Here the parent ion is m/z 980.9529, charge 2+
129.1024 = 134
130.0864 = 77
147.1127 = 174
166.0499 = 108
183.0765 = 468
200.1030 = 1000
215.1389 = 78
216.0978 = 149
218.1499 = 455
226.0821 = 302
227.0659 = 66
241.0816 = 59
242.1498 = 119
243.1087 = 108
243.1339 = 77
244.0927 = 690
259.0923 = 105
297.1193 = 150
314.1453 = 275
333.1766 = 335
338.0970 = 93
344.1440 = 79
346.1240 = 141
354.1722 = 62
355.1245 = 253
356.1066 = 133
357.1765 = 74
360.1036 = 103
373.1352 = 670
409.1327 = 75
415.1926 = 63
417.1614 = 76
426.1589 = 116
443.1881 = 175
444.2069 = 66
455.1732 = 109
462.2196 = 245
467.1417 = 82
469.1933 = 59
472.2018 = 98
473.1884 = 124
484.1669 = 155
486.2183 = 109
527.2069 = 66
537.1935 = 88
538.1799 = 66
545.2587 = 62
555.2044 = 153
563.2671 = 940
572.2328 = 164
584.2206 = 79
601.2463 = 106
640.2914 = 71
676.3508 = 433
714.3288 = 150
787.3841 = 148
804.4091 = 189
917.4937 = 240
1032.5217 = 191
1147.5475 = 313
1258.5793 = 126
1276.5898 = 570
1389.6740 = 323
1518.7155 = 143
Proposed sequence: AQNEEIEDDLQITEDAK
How sure: weak
Other possibilities: AQNEEIEDDLQLTEDAK (weak)
These differ only by I and L, which have the same mass.
Precursor neutral mass: 1959.891 Da
Assigned peaks (top candidate): 129.1024 is y1-H2O, 130.0864 is y1-NH3, 147.1127 is y1, 183.0765 is b2-NH3, 200.1030 is b2, 215.1389 is IT internal, 216.0978 is NE-CO internal, 218.1499 is y2, 226.0821 is NE-H2O internal, 241.0816 is EE-H2O internal, 242.1498 is LQ internal, 243.1087 is QN internal, 243.1339 is EI internal, 244.0927 is NE internal, 259.0923 is EE internal, 297.1193 is b3-NH3, 314.1453 is b3, 333.1766 is y3, 344.1440 is DDL internal, 346.1240 is TED internal, 355.1245 is NEE-H2O internal, 357.1765 is DLQ internal, 360.1036 is EDD internal, 373.1352 is NEE internal, 415.1926 is a4, 417.1614 is TEDA internal, 426.1589 is b4-NH3, 443.1881 is b4, 444.2069 is y4-H2O, 462.2196 is y4, 472.2018 is DDLQ internal, 473.1884 is IEDD internal, 486.2183 is NEEI internal, 545.2587 is y5-H2O, 555.2044 is b5-NH3, 563.2671 is y5, 572.2328 is b5, 676.3508 is y6, 787.3841 is y7-NH3, 804.4091 is y7, 917.4937 is y8, 1032.5217 is y9, 1147.5475 is y10, 1258.5793 is y11-H2O, 1276.5898 is y11, 1389.6740 is y12, 1518.7155 is y13

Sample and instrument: The study covers Spodoptera frugiperda and Trichoplusia ni. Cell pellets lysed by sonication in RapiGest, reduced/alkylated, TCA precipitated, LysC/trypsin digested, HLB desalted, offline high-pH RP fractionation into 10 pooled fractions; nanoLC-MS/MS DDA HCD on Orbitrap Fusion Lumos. Conditions of this sample: strain: Sf21; material: cells; extract: tryptic peptides, high pH reversed-phase prefractionated; method: MaxQuant Andromeda peak list, HCD FTMS. The proteins were cleaved with trypsin. Multiply charged fragments may be listed at their singly charged m/z, since the data were charge-deconvoluted.